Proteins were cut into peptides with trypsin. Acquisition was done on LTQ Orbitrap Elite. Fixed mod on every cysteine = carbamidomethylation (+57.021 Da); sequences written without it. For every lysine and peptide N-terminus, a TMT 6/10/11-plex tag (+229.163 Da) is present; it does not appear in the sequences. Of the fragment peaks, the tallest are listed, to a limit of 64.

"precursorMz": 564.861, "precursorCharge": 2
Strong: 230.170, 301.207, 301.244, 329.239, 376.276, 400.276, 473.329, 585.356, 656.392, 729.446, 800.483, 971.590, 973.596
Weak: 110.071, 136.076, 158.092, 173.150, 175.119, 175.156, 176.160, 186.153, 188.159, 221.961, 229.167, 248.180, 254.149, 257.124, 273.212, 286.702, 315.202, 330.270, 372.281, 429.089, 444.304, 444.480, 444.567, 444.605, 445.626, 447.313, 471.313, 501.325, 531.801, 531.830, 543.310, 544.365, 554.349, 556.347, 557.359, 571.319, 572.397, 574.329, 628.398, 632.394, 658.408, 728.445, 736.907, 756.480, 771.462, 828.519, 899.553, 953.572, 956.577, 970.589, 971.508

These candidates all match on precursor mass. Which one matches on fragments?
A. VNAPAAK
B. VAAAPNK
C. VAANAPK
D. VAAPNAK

The answer is VAANAPK, option C. The counts of b and y ions that match are 4 for A, 7 for B, 11 for C and 8 for D.

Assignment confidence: 99%
Peak assignments:
230.170 cleaved tag
473.329 y2
400.276 b2
729.446 y5
329.239 b1
656.392 b5
301.244 a1
585.356 b4
800.483 y6
376.276 y1
471.313 b3
372.281 a2
658.408 y4
556.347 parent-NH3++
544.365 y3
628.398 a5
557.359 a4
257.124 AAN internal